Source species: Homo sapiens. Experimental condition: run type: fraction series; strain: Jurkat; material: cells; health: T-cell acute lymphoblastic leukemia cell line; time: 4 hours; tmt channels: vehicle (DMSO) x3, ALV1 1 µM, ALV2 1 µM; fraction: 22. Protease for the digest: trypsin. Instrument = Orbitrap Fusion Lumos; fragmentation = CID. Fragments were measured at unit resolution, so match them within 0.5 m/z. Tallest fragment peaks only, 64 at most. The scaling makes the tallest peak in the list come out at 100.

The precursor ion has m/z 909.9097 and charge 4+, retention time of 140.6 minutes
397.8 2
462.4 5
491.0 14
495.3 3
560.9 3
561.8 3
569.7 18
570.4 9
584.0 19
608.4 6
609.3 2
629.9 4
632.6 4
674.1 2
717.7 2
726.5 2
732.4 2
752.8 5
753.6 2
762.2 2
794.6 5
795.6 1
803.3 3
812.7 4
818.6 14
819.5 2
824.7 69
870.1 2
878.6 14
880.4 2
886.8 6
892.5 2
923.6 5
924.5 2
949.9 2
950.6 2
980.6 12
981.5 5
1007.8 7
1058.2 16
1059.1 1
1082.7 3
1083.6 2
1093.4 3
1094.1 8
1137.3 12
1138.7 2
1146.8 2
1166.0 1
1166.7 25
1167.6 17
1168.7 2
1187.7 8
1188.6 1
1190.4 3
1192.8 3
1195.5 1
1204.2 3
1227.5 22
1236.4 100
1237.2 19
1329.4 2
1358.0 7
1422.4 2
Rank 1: (tmt)-HQLWEGWPTSATDDSM(ox)C(cam)LAESGLSYPC(cam)HR, very high
PTMs: a TMT 6/10/11-plex tag on the N-terminus, oxidation on M16, carbamidomethylation on C17 and carbamidomethylation on C27; Error: +0.7 ppm; Intensity explained: 68%; Bonds covered: 11 of 28; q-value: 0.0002; Source protein: FAS-associated factor 1 (FAF1, Q9UNN5); Protein's organism: Homo sapiens; Observed mass: 3635.610 Da; Order taken from the database: H1-Q2, D13-R29
Fragment ions:
397.8 2 none
462.4 5 b5++
491.0 14 b6++
495.3 3 b2
560.9 3 none
561.8 3 none
569.7 18 none
570.4 9 none
584.0 19 b7++
608.4 6 b3
609.3 2 b3 iso1
629.9 4 none
632.6 4 b8++
674.1 2 none
717.7 2 none
726.5 2 none
732.4 2 none
752.8 5 none
753.6 2 none
762.2 2 none
794.6 5 b4
795.6 1 b4 iso1
803.3 3 none
812.7 4 none
818.6 14 none
819.5 2 none
824.7 69 y22+++
870.1 2 none
878.6 14 none
880.4 2 none
886.8 6 none
892.5 2 none
923.6 5 b5
924.5 2 b5 iso1
949.9 2 none
950.6 2 none
980.6 12 b6
981.5 5 b6 iso1
1007.8 7 y17++
1058.2 16 y18++
1059.1 1 none
1082.7 3 none
1083.6 2 none
1093.4 3 y19++
1094.1 8 none
1137.3 12 y20++
1138.7 2 none
1146.8 2 none
1166.0 1 none
1166.7 25 b7
1167.6 17 b7 iso1
1168.7 2 none
1187.7 8 y21++
1188.6 1 none
1190.4 3 none
1192.8 3 none
1195.5 1 none
1204.2 3 none
1227.5 22 y22-NH3++ or y22-H2O++
1236.4 100 y22++
1237.2 19 none
1329.4 2 none
1358.0 7 none
1422.4 2 none